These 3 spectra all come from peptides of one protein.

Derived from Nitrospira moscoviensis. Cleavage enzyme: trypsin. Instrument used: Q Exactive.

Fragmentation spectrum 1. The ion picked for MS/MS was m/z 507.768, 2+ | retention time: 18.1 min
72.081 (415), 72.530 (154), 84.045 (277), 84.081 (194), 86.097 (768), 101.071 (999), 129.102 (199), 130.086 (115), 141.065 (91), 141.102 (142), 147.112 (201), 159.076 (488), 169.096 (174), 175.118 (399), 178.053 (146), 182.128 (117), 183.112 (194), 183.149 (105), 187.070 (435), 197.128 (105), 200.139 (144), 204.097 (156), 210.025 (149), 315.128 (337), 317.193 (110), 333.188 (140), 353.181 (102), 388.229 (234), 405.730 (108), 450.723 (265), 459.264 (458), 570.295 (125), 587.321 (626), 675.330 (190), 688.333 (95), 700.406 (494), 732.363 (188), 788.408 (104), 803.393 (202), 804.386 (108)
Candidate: DAQLQAAAAR
Est. probability: 99%
Labelled peaks: 101.071 [Q immonium]; 86.097 [L/I immonium]; 587.321 [y6+]; 700.406 [y7+]; 159.076 [a2+]; 459.264 [y5+]; 187.070 [b2+]; 175.118 [y1+]; 315.128 [b3+]; 84.045 [Q-NH3 immonium]; 388.229 [y4+]; 570.295 [y6-NH3+]; 317.193 [y3+]

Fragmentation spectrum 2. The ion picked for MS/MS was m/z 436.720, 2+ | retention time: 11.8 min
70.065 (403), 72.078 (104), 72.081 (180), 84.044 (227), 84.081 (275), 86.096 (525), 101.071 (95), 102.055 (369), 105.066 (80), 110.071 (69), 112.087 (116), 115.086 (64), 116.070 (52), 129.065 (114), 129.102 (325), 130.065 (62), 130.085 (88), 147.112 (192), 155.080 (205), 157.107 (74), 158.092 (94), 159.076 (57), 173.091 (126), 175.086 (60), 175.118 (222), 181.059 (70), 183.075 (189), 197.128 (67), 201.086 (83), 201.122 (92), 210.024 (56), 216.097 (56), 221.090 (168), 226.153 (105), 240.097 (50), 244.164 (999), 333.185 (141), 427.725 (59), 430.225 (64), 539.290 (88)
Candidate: EAELADPK
Est. probability: 98%
Labelled peaks: 244.164 [y2+]; 86.096 [L/I immonium]; 70.065 [P immonium]; 102.055 [a1+]; 129.102 [y1-H2O+]; 84.081 [K-NH3 immonium]; 84.044 [E-H2O immonium]; 147.112 [y1+]; 183.075 [b2-H2O+]; 173.091 [a2+]; 226.153 [y2-H2O+]; 130.085 [y1-NH3+]; 201.086 [b2+]; 430.225 [y4+]

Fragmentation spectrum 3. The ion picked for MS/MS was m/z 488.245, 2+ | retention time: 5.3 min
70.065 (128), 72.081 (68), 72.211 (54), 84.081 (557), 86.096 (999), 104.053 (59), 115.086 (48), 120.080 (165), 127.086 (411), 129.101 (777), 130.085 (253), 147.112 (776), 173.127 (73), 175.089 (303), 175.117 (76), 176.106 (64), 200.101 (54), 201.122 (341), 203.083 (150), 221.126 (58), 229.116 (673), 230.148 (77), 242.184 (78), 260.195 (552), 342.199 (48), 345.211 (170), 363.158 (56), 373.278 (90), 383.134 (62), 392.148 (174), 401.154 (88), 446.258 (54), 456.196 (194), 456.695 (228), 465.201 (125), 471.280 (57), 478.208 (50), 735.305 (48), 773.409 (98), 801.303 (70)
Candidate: AMAQQTPTK
Est. probability: 99%
Labelled peaks: 129.101 [y1-H2O+]; 147.112 [y1+]; 84.081 [K-NH3 immonium]; 175.089 [a2+]; 130.085 [y1-NH3+]; 345.211 [y3+]; 203.083 [b2+]; 70.065 [P immonium]; 773.409 [y7+]; 230.148 [y2-H2O+]; 104.053 [M immonium]; 446.258 [y4+]

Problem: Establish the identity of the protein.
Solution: Putative ABC-type transport system, ATPase component (NITMOv2_4056, A0A0K2GHL6).

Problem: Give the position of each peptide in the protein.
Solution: DAQLQAAAAR (208-217), AMAQQTPTK (513-521), EAELADPK (559-566).

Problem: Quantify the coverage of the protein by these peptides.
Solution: 27 out of 613 residues (4%).